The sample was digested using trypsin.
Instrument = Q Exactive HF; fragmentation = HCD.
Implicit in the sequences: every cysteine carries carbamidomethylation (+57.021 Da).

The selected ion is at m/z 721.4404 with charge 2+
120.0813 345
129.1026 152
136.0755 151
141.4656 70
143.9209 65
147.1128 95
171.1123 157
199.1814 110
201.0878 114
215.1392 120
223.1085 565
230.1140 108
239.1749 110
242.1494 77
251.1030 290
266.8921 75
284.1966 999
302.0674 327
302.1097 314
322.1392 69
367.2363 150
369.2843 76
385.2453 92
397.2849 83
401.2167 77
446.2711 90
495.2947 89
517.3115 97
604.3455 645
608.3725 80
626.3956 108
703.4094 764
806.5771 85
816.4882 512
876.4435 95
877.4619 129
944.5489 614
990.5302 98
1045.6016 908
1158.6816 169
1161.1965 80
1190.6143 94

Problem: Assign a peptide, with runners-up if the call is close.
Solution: IGLLTQLVSAGLTR, firm

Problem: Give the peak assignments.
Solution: 171.1123 (b2+), 215.1392 (internal LT), 230.1140 (internal TQ), 242.1494 (internal QL), 284.1966 (b3+), 369.2843 (a4+), 385.2453 (internal GLLT), 397.2849 (b4+), 446.2711 (y4+), 517.3115 (y5+), 604.3455 (y6+), 608.3725 (b6-H2O+), 626.3956 (b6+), 703.4094 (y7+), 816.4882 (y8+), 944.5489 (y9+), 1045.6016 (y10+), 1158.6816 (y11+)

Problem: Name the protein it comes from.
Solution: Aspartic proteinase Asp1 (At1g44130, A0A654EL64), residues 189 to 202; the same sequence is also encoded elsewhere (other genes: 3).

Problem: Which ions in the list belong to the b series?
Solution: b2, b3, b4 and b6.

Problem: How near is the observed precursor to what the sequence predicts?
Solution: Taking 721.4405 as the calculated m/z, the error equals -0.1 ppm.

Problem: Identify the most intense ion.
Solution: m/z: 284.1966 | Ion: b3+ | Description: the first 3 residues (IGL), charge 1+